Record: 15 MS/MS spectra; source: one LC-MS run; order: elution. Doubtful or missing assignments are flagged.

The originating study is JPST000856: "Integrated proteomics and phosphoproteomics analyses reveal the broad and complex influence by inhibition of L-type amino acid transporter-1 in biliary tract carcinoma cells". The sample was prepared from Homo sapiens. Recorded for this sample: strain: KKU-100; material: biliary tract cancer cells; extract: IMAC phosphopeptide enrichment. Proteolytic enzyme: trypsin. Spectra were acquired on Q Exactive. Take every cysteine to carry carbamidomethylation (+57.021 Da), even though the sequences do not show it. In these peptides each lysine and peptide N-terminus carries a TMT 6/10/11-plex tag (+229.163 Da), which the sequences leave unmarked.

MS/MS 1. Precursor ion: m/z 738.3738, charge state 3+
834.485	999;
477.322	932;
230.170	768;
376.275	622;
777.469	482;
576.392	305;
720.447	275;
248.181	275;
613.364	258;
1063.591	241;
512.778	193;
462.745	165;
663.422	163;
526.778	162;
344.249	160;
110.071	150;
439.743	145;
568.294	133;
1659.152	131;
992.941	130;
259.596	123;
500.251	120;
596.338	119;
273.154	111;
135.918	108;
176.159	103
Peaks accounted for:
- y7+, 834.485
- y2+, 477.322
- cleaved tag, 230.170
- y1+, 376.275
- y6+, 777.469
- y3+, 576.392
- y5+, 720.447
- b4-H2O+, 613.364
- y9+, 1063.591
- b7-H3PO4++, 462.745
- y4+, 663.422
- b8-H3PO4++, 526.778
- immonium H, 110.071
- y10++, 596.338
Plausible peptides:
1. RASSHSS(+79.97)QTQGGGSVTK, probability 40%
2. RASS(+79.97)HSSQTQGGGSVTK, probability 25%
3. RAS(+79.97)SHSSQTQGGGSVTK, probability 20%
4. RASSHS(+79.97)SQTQGGGSVTK, probability 15%

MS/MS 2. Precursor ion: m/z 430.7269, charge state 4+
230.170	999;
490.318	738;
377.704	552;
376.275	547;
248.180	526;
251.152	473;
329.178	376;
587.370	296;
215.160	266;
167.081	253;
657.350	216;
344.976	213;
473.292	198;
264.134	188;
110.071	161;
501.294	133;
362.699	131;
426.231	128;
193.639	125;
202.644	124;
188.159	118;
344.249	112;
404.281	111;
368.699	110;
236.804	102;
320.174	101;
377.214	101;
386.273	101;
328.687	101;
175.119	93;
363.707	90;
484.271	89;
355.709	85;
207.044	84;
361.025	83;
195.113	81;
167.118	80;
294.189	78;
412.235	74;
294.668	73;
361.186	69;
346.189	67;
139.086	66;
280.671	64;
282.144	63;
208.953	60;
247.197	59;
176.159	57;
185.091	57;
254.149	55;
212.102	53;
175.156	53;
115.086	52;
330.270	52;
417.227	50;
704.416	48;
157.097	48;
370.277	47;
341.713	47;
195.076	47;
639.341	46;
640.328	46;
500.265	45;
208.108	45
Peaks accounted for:
- cleaved tag, 230.170
- y2+, 490.318
- b5-H3PO4++, 377.704
- y1+, 376.275
- b2++, 251.152
- b4-H3PO4++, 329.178
- y3+, 587.370
- internal SP-H2O, 167.081
- b4-H3PO4+, 657.350
- y2-NH3+, 473.292
- internal SPP-H2O, 264.134
- b2+, 501.294
- b1++, 193.639
- b1+, 386.273
- b2-NH3+, 484.271
- internal PP, 195.113
- internal PP-CO, 167.118
- y3++, 294.189
- internal SPP, 282.144
- internal SP, 185.091
- internal PN, 212.102
- internal SP-CO, 157.097
Plausible peptides:
1. RN(+0.98)S(+79.97)SPPPSPNK, probability 55%

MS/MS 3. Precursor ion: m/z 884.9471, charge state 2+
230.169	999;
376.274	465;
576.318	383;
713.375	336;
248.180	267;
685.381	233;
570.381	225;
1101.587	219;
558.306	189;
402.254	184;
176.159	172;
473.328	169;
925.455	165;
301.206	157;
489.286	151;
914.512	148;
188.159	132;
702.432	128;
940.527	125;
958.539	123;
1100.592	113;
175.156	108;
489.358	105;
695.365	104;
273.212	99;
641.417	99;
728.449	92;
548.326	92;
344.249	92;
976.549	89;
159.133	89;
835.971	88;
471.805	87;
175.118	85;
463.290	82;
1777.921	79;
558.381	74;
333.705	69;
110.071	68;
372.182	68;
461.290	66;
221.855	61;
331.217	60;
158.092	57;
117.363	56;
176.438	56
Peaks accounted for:
- cleaved tag, 230.169
- y1+, 376.274
- b4+, 576.318
- b5+, 713.375
- a5+, 685.381
- b4-H2O+, 558.306
- b2+, 402.254
- b7+, 925.455
- b1+, 301.206
- b3+, 489.286
- y7-H3PO4+, 958.539
- y2+, 489.358
- b5-H2O+, 695.365
- a1+, 273.212
- a4+, 548.326
- y3-H2O+, 558.381
- immonium H, 110.071
- a3+, 461.290
Plausible peptides:
1. ATSSHPN(+0.98)S(+79.97)TSLK, probability 90%
Mods: deamidation on N7 and phosphorylation on S8 | Theoretical neutral mass: 1767.8810 Da | Cleavages seen: 8 of 11

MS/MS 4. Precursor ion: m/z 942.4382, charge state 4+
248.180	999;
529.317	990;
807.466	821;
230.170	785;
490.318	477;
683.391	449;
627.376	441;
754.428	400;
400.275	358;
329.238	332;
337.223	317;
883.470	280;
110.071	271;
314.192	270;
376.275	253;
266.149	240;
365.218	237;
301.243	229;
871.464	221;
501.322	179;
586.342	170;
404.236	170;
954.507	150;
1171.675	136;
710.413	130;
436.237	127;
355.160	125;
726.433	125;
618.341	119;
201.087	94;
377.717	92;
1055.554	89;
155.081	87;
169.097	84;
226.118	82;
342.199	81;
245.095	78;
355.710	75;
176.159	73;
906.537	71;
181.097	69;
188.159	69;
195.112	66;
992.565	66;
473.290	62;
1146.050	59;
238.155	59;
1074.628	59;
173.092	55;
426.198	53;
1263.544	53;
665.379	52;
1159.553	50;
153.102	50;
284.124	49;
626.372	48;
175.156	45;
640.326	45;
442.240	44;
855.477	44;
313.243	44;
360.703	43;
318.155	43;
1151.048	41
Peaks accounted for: no assignments
Plausible peptides: no peptide assigned

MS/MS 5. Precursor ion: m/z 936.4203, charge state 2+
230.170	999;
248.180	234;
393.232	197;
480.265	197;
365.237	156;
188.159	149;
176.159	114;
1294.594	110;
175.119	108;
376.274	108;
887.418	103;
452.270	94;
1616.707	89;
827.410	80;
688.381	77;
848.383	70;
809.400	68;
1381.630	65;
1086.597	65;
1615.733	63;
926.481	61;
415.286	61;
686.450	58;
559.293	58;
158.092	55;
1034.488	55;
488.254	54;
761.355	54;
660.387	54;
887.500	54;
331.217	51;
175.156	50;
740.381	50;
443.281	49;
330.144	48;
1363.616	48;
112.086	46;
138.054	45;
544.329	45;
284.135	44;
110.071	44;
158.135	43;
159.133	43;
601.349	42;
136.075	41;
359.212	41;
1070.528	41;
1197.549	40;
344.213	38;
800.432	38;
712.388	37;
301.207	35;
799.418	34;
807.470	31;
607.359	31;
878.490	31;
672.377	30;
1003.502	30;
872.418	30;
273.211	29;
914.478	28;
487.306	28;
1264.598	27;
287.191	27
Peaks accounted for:
- cleaved tag, 230.170
- b1+, 393.232
- b2+, 480.265
- a1+, 365.237
- y14-H3PO4+, 1294.594
- y1+, 175.119
- a2+, 452.270
- b5+, 827.410
- y10-H3PO4+, 848.383
- b5-H2O+, 809.400
- y15-H3PO4+, 1381.630
- b6+, 926.481
- y1-NH3+, 158.092
- y12-H3PO4+, 1034.488
- y9-H3PO4+, 761.355
- b4+, 740.381
- immonium R-NH3, 112.086
- immonium Y, 136.075
- b8+, 1070.528
- y13-H3PO4+, 1197.549
- a4+, 712.388
- a5+, 799.418
Plausible peptides:
1. YSPYSVSGSGS(+79.97)TAGSR, probability 30%
2. YSPYSVSGSGSTAGS(+79.97)R, probability 30%
3. YSPYSVSGS(+79.97)GSTAGSR, probability 20%
4. YSPYSVSGSGST(+79.97)AGSR, probability 20%

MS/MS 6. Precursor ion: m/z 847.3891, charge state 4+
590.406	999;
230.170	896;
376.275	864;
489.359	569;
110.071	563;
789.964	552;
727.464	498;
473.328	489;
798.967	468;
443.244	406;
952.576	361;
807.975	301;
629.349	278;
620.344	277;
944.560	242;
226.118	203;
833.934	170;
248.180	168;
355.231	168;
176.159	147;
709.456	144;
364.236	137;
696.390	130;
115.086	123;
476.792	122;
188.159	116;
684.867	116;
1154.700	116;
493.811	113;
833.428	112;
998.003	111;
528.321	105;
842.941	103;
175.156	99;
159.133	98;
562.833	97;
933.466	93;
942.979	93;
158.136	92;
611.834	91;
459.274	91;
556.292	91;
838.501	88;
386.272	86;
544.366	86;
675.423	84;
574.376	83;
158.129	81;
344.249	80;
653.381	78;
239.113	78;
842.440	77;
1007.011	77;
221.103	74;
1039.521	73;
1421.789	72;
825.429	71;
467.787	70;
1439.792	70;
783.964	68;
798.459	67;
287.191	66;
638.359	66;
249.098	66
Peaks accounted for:
- y3+, 590.406
- cleaved tag, 230.170
- y1+, 376.275
- y2+, 489.359
- immonium H, 110.071
- y4+, 727.464
- y6+, 952.576
- y4-H2O++, 355.231
- y4-H2O+, 709.456
- y4++, 364.236
- y6++, 476.792
- b4++, 493.811
- b5-H3PO4++, 528.321
- y5-NH3+, 838.501
- b1+, 386.272
- y6-H2O++, 467.787
- y3-NH3++, 287.191
Plausible peptides:
1. RKNES(+79.97)S(+79.97)DEIS(+79.97)DAEQM(+15.99)PQHTLK, probability 55%

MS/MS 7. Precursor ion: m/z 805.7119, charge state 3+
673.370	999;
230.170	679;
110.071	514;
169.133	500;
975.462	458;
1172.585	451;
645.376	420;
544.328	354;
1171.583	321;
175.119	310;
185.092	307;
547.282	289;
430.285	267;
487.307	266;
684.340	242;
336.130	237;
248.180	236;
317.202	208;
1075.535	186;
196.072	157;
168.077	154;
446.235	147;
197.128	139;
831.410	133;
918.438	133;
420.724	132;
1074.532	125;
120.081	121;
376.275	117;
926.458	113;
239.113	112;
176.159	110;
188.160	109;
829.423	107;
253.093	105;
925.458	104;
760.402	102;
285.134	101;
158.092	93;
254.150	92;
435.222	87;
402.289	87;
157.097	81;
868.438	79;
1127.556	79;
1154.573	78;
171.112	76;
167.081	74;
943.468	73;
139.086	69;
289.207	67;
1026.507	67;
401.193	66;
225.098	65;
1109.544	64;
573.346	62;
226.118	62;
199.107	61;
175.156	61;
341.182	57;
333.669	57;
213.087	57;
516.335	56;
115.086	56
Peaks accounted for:
- b5+, 673.370
- cleaved tag, 230.170
- immonium H, 110.071
- internal PV-CO, 169.133
- y9+, 975.462
- y11+ isotope, 1172.585
- a5+, 645.376
- b4+, 544.328
- y11+, 1171.583
- y1+, 175.119
- y5+, 547.282
- b2+, 430.285
- b3+, 487.307
- y6+, 684.340
- b1+, 317.202
- y10+ isotope, 1075.535
- y4+, 446.235
- internal PV, 197.128
- y7+, 831.410
- y8+, 918.438
- y10+, 1074.532
- immonium F, 120.081
- internal HT, 239.113
- b7-H3PO4+, 829.423
- b6+, 760.402
- internal FH, 285.134
- y1-NH3+, 158.092
- internal PVG, 254.150
- a2+, 402.289
- internal VG, 157.097
- internal LG, 171.112
- b9-H3PO4+, 943.468
- a1+, 289.207
- internal TP, 199.107
- internal PVGS, 341.182
- y6-H2O++, 333.669
- a4+, 516.335
Plausible peptides:
1. SLGGESS(+79.97)GGTTPVGSFHTEAAR at M+1, probability 65%
2. SLGGESSGGTT(+79.97)PVGSFHTEAAR at M+1, probability 25%
3. SLGGESSGGT(+79.97)TPVGSFHTEAAR at M+1, probability 5%

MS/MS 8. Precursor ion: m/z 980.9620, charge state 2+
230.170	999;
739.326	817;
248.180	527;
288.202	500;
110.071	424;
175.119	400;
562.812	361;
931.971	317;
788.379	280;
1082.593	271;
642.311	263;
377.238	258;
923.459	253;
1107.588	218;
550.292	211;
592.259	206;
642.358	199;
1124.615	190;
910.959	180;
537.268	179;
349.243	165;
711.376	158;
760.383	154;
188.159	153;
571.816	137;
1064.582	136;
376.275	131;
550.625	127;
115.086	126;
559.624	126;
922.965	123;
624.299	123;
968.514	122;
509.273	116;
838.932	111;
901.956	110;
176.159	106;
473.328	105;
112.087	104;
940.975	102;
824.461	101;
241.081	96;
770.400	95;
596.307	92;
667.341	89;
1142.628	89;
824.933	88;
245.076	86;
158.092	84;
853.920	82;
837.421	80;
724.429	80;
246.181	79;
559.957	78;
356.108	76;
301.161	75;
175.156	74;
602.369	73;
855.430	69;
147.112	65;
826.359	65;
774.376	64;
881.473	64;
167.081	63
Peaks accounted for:
- cleaved tag, 230.170
- b4+, 739.326
- y2+, 288.202
- y1+, 175.119
- y11-H3PO4++, 562.812
- precursor-H3PO4++, 931.971
- b13-H3PO4++, 788.379
- b1+, 377.238
- y6+, 642.358
- y11-H3PO4+, 1124.615
- b2+, 537.268
- a1+, 349.243
- y7-H2O+, 711.376
- b3+, 624.299
- a2+, 509.273
- immonium R-NH3, 112.087
- y8-H2O+, 824.461
- a3+, 596.307
- y1-NH3+, 158.092
Plausible peptides:
1. FCSN(+0.98)S(+79.97)GRLSGPAELR, probability 80%

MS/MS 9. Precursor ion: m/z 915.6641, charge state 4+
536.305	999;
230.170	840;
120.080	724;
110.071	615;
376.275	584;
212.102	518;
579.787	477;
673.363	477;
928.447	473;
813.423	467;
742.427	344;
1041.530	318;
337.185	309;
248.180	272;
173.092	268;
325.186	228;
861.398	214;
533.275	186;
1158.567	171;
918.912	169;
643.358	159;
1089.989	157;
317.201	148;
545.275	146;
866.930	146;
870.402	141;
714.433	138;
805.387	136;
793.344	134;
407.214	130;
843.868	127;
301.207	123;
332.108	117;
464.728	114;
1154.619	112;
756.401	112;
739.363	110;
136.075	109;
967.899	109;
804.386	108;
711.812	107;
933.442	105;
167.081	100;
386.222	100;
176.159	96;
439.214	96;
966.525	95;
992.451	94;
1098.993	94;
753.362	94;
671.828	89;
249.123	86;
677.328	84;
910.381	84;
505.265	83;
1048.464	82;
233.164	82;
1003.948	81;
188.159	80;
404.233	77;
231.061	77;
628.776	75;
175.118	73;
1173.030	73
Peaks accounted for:
- y2+, 536.305
- cleaved tag, 230.170
- immonium F, 120.080
- immonium H, 110.071
- y1+, 376.275
- b9-H3PO4++, 579.787
- y3+, 673.363
- y6-CH4SO+, 928.447
- y5-CH4SO+, 813.423
- y7-CH4SO+, 1041.530
- y3++, 337.185
- internal TA, 173.092
- b14-H3PO4++, 861.398
- b3+, 533.275
- b9-H3PO4+, 1158.567
- b15-H3PO4++, 918.912
- b1+, 317.201
- b8++, 545.275
- b6+, 805.387
- b12-H2O++, 793.344
- y5-CH4SO++, 407.214
- b13-H2O++, 843.868
- internal TN(+0.98)D, 332.108
- y8-CH4SO+, 1154.619
- y4-CH4SO+, 756.401
- immonium Y, 136.075
- b15++, 967.899
- b11-H2O++, 711.812
- b7+, 933.442
- b2-H2O+, 386.222
- y5++, 439.214
- y6+, 992.451
- b19-H3PO4++, 1098.993
- b12-H3PO4++, 753.362
- b11-H3PO4++, 671.828
- internal TF, 249.123
- b5+, 677.328
- b14++, 910.381
- b18-H3PO4++, 1048.464
- b2+, 404.233
- internal N(+0.98)D, 231.061
- b9++, 628.776
Plausible peptides:
1. SSEGSQQRS(+79.97)PSYTN(+0.98)DSTATFIIDGM(+15.99)HCK, probability 90%
Mods: phosphorylation on S9, deamidation on N14 and oxidation on M25 | Theoretical neutral mass: 3658.6323 Da | Cleavages seen: 15 of 27

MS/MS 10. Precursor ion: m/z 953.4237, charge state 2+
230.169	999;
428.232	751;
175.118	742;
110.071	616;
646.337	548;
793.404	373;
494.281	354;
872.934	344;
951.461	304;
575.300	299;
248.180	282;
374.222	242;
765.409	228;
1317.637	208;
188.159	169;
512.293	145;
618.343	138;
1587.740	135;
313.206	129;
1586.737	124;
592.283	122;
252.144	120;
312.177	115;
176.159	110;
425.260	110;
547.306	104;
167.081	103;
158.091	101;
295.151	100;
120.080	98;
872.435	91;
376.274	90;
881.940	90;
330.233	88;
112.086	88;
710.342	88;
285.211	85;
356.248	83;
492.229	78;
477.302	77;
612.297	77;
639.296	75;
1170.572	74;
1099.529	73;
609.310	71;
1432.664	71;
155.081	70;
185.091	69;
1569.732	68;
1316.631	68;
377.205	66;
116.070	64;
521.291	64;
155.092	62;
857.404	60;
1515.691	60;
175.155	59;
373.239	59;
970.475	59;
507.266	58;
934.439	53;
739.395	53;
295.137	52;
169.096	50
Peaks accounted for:
- cleaved tag, 230.169
- b2-CH4SO+, 428.232
- y1+, 175.118
- immonium H, 110.071
- b4-CH4SO+, 646.337
- b5-CH4SO+, 793.404
- y4-H2O+, 494.281
- y9-H3PO4+, 951.461
- b3-CH4SO+, 575.300
- y4+, 512.293
- y2+, 312.177
- y3+, 425.260
- y1-NH3+, 158.091
- y2-NH3+, 295.151
- immonium F, 120.080
- immonium R-NH3, 112.086
- b4+, 710.342
- b2+, 492.229
- b3+, 639.296
- y5-H2O+, 609.310
- y12-H3PO4+, 1316.631
- b1+, 377.205
- b5+, 857.404
Plausible peptides:
1. M(+15.99)DFAFPGST(+79.97)N(+0.98)SLHR, probability 90%
Mods: oxidation on M1, phosphorylation on T9 and deamidation on N10 | Theoretical neutral mass: 1904.8331 Da | Cleavages seen: 9 of 13

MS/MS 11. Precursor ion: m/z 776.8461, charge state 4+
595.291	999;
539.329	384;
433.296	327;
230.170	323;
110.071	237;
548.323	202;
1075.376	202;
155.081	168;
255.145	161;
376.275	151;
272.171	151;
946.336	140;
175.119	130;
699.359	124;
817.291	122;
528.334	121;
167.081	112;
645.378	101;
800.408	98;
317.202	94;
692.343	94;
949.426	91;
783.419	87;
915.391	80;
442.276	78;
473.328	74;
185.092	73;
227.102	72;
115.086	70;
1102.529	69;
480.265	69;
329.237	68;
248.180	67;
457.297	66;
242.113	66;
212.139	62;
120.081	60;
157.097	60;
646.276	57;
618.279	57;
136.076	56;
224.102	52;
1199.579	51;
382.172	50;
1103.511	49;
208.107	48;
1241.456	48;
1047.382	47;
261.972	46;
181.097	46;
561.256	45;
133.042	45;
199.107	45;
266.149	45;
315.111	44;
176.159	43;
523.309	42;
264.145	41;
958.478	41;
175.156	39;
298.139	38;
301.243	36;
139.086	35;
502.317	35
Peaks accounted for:
- b3+, 595.291
- y5+, 539.329
- cleaved tag, 230.170
- immonium H, 110.071
- internal PG, 155.081
- y2-NH3+, 255.145
- y2+, 272.171
- y1+, 175.119
- y6+, 699.359
- y7+, 800.408
- b1+, 317.202
- b4+, 692.343
- b6+, 949.426
- y4+, 442.276
- internal PE, 227.102
- y11+, 1102.529
- b2+, 480.265
- internal PGS, 242.113
- internal PPCPGH, 646.276
- immonium Y, 136.076
- internal PGS-H2O, 224.102
- y12+, 1199.579
- b8+, 1103.511
- immonium C(cam), 133.042
- internal PE-CO, 199.107
- internal CPG, 315.111
- y9+, 958.478
- internal PEA, 298.139
Plausible peptides:
1. SYDPPCPGHWT(+79.97)PEAPGSGTTCPGLPR at M+1, probability 99%
Mods: phosphorylation on T11 | Theoretical neutral mass: 3102.3568 Da | Cleavages seen: 15 of 25

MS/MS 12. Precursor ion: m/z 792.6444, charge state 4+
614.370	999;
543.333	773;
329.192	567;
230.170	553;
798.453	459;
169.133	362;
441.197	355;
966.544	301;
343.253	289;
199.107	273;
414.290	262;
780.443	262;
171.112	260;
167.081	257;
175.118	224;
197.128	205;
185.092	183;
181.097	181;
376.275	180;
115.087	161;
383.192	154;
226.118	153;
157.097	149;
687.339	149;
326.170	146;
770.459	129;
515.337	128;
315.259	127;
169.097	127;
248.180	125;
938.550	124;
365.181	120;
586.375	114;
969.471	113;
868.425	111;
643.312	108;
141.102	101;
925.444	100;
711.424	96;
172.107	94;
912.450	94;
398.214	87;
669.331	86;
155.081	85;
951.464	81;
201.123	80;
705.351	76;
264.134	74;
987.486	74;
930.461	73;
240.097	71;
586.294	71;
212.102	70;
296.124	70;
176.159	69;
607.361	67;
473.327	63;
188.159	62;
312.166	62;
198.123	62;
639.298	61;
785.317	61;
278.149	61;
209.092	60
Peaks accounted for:
- b4+, 614.370
- b3+, 543.333
- y3+, 329.192
- cleaved tag, 230.170
- b6+, 798.453
- internal PV-CO, 169.133
- internal PVED, 441.197
- b8+, 966.544
- b1+, 343.253
- internal PT, 199.107
- b2+, 414.290
- b6-H2O+, 780.443
- internal LG, 171.112
- internal PS-H2O, 167.081
- y1+, 175.118
- internal PV, 197.128
- internal PS, 185.092
- internal PT-H2O, 181.097
- internal PTPS, 383.192
- internal PQ, 226.118
- internal PS-CO, 157.097
- y7-H3PO4+, 687.339
- internal PVE, 326.170
- a6+, 770.459
- a3+, 515.337
- a1+, 315.259
- internal AP, 169.097
- a8+, 938.550
- a4+, 586.375
- y10-H3PO4+, 969.471
- internal AP-CO, 141.102
- b5+, 711.424
- y9-H3PO4+, 912.450
- y4-H3PO4+, 398.214
- internal GP, 155.081
- y6-H3PO4+, 586.294
- y3-NH3+, 312.166
- internal PQ-CO, 198.123
- internal PTPVED, 639.298
- y7+, 785.317
Plausible peptides:
1. LAEAPSPAPTPSPTPVEDLGPQTSTS(+79.97)PGR at M+1, probability 85%
Mods: phosphorylation on S26 | Theoretical neutral mass: 3165.5434 Da | Cleavages seen: 10 of 28

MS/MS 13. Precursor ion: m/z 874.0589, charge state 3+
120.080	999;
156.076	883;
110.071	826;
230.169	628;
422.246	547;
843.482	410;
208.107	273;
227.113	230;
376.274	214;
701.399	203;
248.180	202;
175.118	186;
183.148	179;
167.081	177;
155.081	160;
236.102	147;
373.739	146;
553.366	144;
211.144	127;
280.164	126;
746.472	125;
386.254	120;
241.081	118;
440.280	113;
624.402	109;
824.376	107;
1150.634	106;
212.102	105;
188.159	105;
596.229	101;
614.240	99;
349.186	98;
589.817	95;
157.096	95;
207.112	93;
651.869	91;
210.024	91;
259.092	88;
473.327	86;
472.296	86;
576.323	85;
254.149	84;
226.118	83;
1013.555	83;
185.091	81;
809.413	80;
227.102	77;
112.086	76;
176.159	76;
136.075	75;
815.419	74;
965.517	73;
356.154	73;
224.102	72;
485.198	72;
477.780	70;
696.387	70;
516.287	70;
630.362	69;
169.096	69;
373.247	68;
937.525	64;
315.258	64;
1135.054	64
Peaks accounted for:
- immonium F, 120.080
- y1+, 156.076
- immonium H, 110.071
- cleaved tag, 230.169
- b6++, 422.246
- b6+, 843.482
- y2+, 227.113
- internal PI-CO, 183.148
- internal SP-H2O, 167.081
- b3-NH3+, 553.366
- internal PI, 211.144
- internal EE-H2O, 241.081
- b2-NH3+, 440.280
- b4-NH3+, 624.402
- y7+, 824.376
- y5-H2O+, 596.229
- y5+, 614.240
- internal SP-CO, 157.096
- internal EE, 259.092
- b8-H3PO4+, 1013.555
- internal SP, 185.091
- immonium R-NH3, 112.086
- y3+, 356.154
- y4+, 485.198
Plausible peptides:
1. RALASN(+0.98)T(+79.97)SFFSGCSPIEEEAH, probability 85%
Mods: deamidation on N6 and phosphorylation on T7 | Theoretical neutral mass: 2619.1515 Da | Cleavages seen: 7 of 20

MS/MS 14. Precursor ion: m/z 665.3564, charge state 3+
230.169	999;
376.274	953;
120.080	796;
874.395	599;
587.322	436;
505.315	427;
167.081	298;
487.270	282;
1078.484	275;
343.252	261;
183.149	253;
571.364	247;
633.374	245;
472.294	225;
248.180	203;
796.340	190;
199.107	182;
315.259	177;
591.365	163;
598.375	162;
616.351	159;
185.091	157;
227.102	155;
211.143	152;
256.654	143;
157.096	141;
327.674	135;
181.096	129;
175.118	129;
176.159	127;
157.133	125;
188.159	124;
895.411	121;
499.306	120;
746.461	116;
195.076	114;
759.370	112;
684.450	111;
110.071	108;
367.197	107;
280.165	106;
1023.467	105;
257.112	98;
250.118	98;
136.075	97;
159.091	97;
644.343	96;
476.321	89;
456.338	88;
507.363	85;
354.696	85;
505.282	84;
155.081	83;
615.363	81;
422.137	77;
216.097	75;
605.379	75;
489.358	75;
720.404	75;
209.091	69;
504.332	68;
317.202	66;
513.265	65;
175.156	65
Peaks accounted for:
- cleaved tag, 230.169
- y1+, 376.274
- immonium F, 120.080
- b6+, 874.395
- b3+, 587.322
- y2+, 505.315
- b8+, 1078.484
- b1+, 343.252
- y3+, 633.374
- b2+, 472.294
- a1+, 315.259
- y3-NH3+, 616.351
- internal GV, 157.096
- y4+, 746.461
- b5+, 759.370
- b4+, 644.343
- y3-H2O+, 615.363
Plausible peptides:
1. IEDGN(+0.98)DFGVAIQEK, probability 99%
Mods: deamidation on N5 | Theoretical neutral mass: 1993.0410 Da | Cleavages seen: 11 of 13

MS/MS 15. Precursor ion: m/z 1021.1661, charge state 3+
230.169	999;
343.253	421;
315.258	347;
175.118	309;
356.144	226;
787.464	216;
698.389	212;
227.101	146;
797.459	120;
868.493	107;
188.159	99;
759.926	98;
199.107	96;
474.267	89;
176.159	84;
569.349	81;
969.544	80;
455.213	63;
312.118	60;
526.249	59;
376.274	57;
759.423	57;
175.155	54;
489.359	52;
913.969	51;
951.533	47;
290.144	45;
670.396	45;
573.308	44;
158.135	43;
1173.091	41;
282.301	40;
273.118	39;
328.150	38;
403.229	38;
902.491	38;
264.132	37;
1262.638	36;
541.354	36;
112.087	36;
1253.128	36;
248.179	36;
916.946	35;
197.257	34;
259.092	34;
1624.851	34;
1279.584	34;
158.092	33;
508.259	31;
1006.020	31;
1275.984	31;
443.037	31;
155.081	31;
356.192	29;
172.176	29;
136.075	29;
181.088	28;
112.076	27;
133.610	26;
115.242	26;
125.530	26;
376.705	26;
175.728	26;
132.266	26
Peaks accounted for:
- cleaved tag, 230.169
- b1+, 343.253
- a1+, 315.258
- y1+, 175.118
- internal PEE, 356.144
- y7+, 787.464
- b4+, 698.389
- internal PE, 227.101
- b5+, 797.459
- b6+, 868.493
- y11++ isotope, 759.926
- internal TP, 199.107
- y4+, 474.267
- b3+, 569.349
- b7+, 969.544
- internal PEEV, 455.213
- internal PEEVA, 526.249
- y11++, 759.423
- b7-H2O+, 951.533
- y2+, 290.144
- a4+, 670.396
- y2-NH3+, 273.118
- y3+, 403.229
- y8+, 902.491
- a3+, 541.354
- immonium R-NH3, 112.087
- internal EE, 259.092
- y1-NH3+, 158.092
Plausible peptides:
1. LPEEVATPT(+79.97)T(+79.97)DEEKDSLIAIDR at M+1, probability 65%
2. LPEEVAT(+79.97)PTT(+79.97)DEEKDSLIAIDR at M+1, probability 15%
3. LPEEVAT(+79.97)PT(+79.97)TDEEKDSLIAIDR at M+1, probability 15%